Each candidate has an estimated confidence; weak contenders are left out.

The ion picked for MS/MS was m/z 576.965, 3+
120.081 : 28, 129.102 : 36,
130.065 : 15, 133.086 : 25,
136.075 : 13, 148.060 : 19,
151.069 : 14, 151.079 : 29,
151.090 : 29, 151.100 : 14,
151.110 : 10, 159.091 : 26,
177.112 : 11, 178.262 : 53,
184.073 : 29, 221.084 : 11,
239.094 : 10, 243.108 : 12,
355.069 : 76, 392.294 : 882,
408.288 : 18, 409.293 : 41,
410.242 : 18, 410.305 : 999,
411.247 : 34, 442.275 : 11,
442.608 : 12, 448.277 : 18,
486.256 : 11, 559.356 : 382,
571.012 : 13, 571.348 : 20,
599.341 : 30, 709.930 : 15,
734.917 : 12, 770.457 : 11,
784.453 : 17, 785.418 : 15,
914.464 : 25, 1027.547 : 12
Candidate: KEDLIWELLNQAQE
Reliability: 90%
Also possible: n/a
Elemental formula: C77H121N19O26; Explained intensity: 5%; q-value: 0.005; Measured neutral mass: 1727.873 Da
Explained peaks: 148.06 y1, 159.09 imm(W), 486.26 b4, 571.35 a5, 599.34 b5, 785.42 b6, 914.46 b7, 1027.55 b8

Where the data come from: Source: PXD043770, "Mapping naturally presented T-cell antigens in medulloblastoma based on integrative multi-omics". Sample source (organism): Homo sapiens. Recorded for this sample: material: brain tumor tissue; clinical group: medulloblastoma; extract: HLA class II immunoprecipitation (Tü39 and L243). The peptides went into the measurement without being digested by a protease. Mass spectrometer Orbitrap Fusion Lumos, fragmentation HCD.